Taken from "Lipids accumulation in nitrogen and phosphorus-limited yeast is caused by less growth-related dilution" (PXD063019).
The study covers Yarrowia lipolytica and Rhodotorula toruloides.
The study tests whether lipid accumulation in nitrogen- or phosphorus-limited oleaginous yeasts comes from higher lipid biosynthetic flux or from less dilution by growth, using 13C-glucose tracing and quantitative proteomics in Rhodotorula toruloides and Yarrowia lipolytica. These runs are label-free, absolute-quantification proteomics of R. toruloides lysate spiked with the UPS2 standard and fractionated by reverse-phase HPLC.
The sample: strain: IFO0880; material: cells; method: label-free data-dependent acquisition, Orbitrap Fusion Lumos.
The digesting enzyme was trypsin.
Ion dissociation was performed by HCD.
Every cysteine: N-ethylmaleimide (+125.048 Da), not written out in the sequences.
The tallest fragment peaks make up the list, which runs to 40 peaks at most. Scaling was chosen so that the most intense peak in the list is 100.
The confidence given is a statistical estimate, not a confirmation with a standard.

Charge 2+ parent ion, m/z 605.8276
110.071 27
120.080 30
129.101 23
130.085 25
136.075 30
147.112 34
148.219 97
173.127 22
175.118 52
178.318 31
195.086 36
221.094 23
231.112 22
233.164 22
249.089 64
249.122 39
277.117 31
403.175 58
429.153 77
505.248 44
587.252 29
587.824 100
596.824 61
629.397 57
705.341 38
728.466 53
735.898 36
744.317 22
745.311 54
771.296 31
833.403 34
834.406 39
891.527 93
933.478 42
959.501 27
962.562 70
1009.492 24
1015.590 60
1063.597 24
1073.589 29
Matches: {"M[+15.9949]TAYVANALIK": "99%"}
Intensity explained: 31%
Order not shown by the fragments: M1-T2, A6-I10
What each peak is: y1-H2O = 129.10, y1-NH3 = 130.09, imm Y = 136.08, y1 = 147.11, a2 = 221.09, b2 = 249.09, parent-H2O^2 = 596.82, y6 = 629.40, y7 = 728.47, y8 = 891.53, y9 = 962.56